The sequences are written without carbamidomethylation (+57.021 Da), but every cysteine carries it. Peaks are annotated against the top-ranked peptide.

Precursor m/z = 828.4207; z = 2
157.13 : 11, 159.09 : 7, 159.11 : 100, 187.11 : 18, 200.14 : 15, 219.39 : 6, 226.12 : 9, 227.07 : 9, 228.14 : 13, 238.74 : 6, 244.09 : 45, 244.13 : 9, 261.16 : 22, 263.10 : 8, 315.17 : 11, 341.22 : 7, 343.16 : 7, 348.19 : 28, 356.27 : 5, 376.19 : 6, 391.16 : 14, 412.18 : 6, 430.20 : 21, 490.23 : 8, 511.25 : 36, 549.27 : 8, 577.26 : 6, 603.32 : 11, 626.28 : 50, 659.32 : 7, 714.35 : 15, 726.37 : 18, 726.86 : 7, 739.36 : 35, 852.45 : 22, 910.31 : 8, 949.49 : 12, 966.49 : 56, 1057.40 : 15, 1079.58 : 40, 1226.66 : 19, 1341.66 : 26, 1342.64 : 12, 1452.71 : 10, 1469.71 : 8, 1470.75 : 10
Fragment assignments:
261.16 y2
348.19 y3
511.25 y4
626.28 y5
739.36 y6
852.45 y7
966.49 y8
1079.58 y9
1341.66 y11
1469.71 y12
187.11 b2
315.17 b3
430.20 b4
577.26 b5
1452.71 y12-NH3
726.37 y12-H2O++
726.86 y12-NH3++
412.18 b4-H2O
159.11 a2
200.14 VQ-CO internal
228.14 VQ internal
244.09 QD internal
263.10 DF internal
341.22 LNL internal
343.16 VQD internal
391.16 QDF internal
Possible identities:
  SVQDFLNLIDYSNK [high]
Modified residues: none | Theoretical neutral mass: 1654.8203 Da | Mass error: +4.0 ppm | Matched intensity: 77% | Observed mass: 1654.827 Da

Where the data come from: The sample: organism: Plasmodium falciparum; strain: NF54; extract: streptavidin pull-down of biotinylated proteins; method: nanoLC-MS/MS Orbitrap Exploris 480 DDA positive mode. Protease used: trypsin. Fragmentation mode: HCD.